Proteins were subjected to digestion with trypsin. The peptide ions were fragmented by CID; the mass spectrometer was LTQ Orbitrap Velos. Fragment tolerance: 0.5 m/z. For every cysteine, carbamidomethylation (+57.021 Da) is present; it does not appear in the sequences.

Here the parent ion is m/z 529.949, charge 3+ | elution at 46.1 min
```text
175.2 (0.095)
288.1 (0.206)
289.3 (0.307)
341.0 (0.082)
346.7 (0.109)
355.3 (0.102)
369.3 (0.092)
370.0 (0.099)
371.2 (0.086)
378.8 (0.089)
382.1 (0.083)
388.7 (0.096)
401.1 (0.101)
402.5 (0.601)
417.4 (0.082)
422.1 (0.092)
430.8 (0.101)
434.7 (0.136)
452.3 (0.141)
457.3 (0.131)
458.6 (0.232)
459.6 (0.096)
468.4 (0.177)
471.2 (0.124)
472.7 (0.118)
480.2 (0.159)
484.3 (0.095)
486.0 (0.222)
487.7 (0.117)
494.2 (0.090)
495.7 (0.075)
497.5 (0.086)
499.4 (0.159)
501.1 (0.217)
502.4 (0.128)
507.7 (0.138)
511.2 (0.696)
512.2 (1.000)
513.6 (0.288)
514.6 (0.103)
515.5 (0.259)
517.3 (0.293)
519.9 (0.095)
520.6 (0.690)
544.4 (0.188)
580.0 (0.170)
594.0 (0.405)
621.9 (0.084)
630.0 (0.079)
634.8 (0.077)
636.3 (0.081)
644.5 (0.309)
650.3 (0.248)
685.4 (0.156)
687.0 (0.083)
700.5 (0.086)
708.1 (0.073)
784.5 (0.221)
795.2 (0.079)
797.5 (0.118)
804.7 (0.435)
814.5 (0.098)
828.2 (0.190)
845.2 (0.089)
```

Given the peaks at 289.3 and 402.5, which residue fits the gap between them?
Observed 113.2, residue mass 113.1, matched to leucine or isoleucine (L/I).

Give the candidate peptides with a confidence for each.
ATHYVLVCELLNR - 0.99

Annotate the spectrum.
175.2: y1, 289.3: y2, 402.5: y3, 515.5: y4, 644.5: y5, 804.7: y6, 452.3: y7^2, 685.4: b6, 784.5: b7, 594.0: b10^2

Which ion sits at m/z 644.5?
m/z 644.5 is y5: the last 5 residues (ELLNR), charge 1+.

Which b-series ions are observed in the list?
b6, b7 and b10.

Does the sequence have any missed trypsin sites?
It has none.